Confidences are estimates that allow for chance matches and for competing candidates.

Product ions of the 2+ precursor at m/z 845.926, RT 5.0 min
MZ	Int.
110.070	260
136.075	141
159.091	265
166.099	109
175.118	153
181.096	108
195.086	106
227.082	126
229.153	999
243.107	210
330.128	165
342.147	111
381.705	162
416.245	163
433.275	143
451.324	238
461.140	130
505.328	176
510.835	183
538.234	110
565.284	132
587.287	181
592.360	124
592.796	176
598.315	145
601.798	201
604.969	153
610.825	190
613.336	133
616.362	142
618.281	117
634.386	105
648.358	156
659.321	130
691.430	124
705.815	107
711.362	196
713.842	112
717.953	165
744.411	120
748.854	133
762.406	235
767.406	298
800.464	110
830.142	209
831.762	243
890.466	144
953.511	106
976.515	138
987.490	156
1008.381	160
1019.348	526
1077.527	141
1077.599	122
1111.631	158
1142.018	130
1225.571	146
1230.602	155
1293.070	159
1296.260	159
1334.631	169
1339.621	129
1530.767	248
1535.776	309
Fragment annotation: 159.09 = Imm-W; 229.15 = y2; 433.28 = b1; 648.36 = b3; 762.41 = b4; 890.47 = b5; 987.49 = b6-NH3; 1230.60 = b8-NH3; 1334.63 = b9
Peptide candidates: {"(tmtpro)-QTNNQNWGSQPI": "very high, 99%"}
Formula: C66[13C]7H112N20[15N]2O24
Explained intensity: 21%
Bonds covered: 6 of 11
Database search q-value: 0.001
Source protein: Heterogeneous nuclear ribonucleoprotein Q (SYNCRIP, O60506)
Position in protein: 579-590
Peptide ends: one end was not made by the enzyme
Order not shown by the fragments: T2-N3, N6-S9, P11-I12

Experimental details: The sample derives from Homo sapiens. Experimental condition: run type: fraction series; material: spinal cord tissue; extract: high-pH reversed-phase peptide fraction; fraction: 60. Proteolytic enzyme: trypsin. The fragmentation method was HCD, and the measurements were made on Orbitrap Astral.